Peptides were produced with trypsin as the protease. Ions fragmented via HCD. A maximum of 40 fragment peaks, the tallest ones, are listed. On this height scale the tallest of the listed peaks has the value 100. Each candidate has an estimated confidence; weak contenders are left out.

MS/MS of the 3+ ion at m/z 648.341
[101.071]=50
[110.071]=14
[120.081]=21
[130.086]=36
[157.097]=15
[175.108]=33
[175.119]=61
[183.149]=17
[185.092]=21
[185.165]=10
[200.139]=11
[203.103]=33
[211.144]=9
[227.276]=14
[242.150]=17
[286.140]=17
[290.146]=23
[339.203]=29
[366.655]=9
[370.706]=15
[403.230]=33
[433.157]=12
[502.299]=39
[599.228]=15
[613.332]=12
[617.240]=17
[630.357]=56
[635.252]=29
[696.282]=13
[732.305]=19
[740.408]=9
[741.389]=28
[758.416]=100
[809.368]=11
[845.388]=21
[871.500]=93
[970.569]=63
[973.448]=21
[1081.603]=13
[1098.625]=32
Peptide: TTTTDDPLQVLQQVLDR (prob. 99%)
PTMs: none
Calculated mass: 1942.0007 Da
Order not shown by the fragments: T3-D6
Annotation: [(101.071, "imm. Q"), (175.108, "a2"), (175.119, "y1"), (183.149, "internal PL-CO"), (185.092, "b2-H2O"), (203.103, "b2"), (211.144, "internal PL"), (242.150, "internal LQ"), (286.140, "b3-H2O"), (290.146, "y2"), (339.203, "internal PLQ"), (370.706, "y6-H2O++"), (403.230, "y3"), (433.157, "internal TTDD"), (502.299, "y4"), (613.332, "y5-NH3"), (617.240, "b6-H2O"), (630.357, "y5"), (635.252, "b6"), (732.305, "b7"), (740.408, "y6-H2O"), (741.389, "y6-NH3"), (758.416, "y6"), (845.388, "b8"), (871.500, "y7"), (970.569, "y8"), (973.448, "b9"), (1081.603, "y9-NH3"), (1098.625, "y9")]